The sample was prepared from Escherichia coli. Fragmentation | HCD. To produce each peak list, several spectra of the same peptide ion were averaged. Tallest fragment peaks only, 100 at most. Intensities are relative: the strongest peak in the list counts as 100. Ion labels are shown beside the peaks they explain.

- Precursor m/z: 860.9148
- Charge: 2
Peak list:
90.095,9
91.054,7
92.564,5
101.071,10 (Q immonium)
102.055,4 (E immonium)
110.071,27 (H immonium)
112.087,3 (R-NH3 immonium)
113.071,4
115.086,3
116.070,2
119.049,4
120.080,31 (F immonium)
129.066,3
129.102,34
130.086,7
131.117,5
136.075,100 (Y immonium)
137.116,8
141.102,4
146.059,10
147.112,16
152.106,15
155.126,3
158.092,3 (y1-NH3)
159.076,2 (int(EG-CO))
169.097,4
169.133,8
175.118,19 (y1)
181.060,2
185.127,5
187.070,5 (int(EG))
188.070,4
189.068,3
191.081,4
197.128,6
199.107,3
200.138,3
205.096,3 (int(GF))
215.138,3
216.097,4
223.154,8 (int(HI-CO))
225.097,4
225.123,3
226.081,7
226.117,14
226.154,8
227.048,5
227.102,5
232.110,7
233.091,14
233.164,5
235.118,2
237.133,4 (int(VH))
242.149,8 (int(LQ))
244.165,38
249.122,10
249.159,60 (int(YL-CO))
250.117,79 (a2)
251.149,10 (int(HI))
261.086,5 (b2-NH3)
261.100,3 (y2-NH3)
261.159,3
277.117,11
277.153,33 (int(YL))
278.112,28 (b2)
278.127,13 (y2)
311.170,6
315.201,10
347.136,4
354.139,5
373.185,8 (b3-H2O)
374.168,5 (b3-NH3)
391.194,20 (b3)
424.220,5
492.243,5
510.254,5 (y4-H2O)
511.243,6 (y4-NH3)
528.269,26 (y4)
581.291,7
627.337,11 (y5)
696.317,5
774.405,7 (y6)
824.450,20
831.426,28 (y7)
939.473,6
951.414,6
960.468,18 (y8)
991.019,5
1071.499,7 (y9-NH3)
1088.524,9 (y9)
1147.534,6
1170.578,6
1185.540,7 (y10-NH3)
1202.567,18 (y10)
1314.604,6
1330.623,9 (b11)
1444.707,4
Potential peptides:
- NYLQNQEGFVHICR 0.99
PTMs: none | Share of listed intensity explained: 60% | Bonds covered: 12 of 13 | Protein match: Homoserine kinase (thrB, P00547) | Location: 286-299 | Order not fixed by the main ion series: N1-Y2